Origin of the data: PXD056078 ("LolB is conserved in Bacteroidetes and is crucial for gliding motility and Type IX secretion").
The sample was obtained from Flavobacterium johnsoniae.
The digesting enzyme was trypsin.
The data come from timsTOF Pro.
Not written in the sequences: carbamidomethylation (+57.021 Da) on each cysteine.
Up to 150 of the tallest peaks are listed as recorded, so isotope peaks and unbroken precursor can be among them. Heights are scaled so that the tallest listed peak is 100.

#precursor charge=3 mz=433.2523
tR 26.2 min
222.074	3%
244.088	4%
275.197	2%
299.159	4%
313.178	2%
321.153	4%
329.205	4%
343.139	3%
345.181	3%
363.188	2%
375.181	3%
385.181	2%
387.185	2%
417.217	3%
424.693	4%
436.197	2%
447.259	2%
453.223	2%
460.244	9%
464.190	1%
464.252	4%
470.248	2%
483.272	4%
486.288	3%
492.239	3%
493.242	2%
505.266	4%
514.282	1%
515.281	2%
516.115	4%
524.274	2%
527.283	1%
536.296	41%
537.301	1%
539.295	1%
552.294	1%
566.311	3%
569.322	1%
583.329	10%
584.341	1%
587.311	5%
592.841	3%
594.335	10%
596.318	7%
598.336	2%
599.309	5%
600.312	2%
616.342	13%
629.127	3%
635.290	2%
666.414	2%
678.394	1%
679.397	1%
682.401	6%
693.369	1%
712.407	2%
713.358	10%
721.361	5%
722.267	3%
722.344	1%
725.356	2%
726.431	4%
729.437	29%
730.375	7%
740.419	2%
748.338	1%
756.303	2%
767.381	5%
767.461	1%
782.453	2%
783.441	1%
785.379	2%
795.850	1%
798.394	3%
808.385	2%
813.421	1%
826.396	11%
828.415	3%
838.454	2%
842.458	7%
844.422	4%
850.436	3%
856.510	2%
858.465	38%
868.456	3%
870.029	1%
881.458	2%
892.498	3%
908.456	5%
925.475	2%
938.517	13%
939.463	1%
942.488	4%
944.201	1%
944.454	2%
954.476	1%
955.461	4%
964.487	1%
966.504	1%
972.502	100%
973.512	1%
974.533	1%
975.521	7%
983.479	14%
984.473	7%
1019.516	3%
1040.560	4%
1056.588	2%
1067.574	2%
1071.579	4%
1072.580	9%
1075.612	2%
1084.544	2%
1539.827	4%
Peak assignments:
345.181	y3-H2O
363.188	y3
460.244	y4
527.283	y9-H2O^2
536.296	y9^2
552.294	b5-NH3
569.322	b5
592.841	y10^2
598.336	y5-H2O
599.309	y5-NH3
600.312	y5-NH3+i
616.342	y5
682.401	b6
712.407	y6-NH3
729.437	y6
858.465	y7
972.502	y8
973.512	y8+i
1071.579	y9
Interpretation: ILVNELRPTDK
Confidence: 0.99
Calculated mass: 1296.7402 Da
Protein match: Ca-activated chloride channel family protein (SAMN05444388_102617, A0A1M5JNH1)
Protein positions: 373-383
Species: Flavobacterium johnsoniae
Measured neutral mass: 1296.735 Da
Stretches of unproven order: T9-K11